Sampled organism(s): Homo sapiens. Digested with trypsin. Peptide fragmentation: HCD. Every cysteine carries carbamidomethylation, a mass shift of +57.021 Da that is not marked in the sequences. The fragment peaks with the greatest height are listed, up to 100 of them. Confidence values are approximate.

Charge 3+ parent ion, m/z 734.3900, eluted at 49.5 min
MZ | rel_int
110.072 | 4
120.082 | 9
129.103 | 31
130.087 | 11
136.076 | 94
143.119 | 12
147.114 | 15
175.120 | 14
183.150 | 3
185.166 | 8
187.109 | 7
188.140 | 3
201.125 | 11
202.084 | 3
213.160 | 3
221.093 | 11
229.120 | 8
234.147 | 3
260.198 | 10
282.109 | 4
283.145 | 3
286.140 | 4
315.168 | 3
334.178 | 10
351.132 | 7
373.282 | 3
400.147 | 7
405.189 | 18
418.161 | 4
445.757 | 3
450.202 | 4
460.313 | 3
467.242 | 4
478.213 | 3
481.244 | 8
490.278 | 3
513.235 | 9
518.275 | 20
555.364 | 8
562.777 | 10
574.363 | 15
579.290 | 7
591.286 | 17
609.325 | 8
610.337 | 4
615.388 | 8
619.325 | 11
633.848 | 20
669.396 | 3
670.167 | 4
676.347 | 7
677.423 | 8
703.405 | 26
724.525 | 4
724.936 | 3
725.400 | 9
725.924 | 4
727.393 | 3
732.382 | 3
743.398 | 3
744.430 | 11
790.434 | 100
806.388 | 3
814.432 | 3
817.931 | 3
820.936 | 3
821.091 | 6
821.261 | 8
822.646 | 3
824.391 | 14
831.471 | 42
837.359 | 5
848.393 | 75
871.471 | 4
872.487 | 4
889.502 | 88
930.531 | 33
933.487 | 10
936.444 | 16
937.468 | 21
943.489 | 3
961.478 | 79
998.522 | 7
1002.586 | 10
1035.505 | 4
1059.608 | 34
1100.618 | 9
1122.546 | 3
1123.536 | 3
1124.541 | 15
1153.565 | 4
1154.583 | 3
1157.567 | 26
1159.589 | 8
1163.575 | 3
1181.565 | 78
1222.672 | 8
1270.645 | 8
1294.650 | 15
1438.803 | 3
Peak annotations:
147.114  y1
260.198  y2
373.282  y3
460.313  y4
574.363  y5
703.405  y6
790.434  y7
889.502  y8
1002.586  y9
1059.608  y10
1222.672  y11
286.140  b3
129.103  y1-18
130.087  y1-17
405.189  b4-18
518.275  b5-18
619.325  b6-18
676.347  b7-18
848.393  b9-18
961.478  b10-18
481.244  b10-18(2+)
1124.541  b11-18
562.777  b11-18(2+)
1181.565  b12-18
591.286  b12-18(2+)
1294.650  b13-18
185.166  internal IV-28
187.109  internal VS
201.125  internal SL
202.084  internal NS
213.160  internal IV
221.093  internal YG
229.120  internal DI
315.168  internal NSL
334.178  internal IYG
418.161  internal SENS
110.072  H immonium
136.076  Y immonium
ID: (+42.01)-VGSHITGGDIYGIVSENSLIK (prob. 0.99)
Modified residues: acetylation on the N-terminus
Precursor mass error: +4.8 ppm
Bond coverage: 12 of 20
Protein match: V-type proton ATPase catalytic subunit A (ATP6V1A, P38606)
Location: 143-163
Taxon: Homo sapiens
Order not shown by the fragments: V1-S3, H4-I10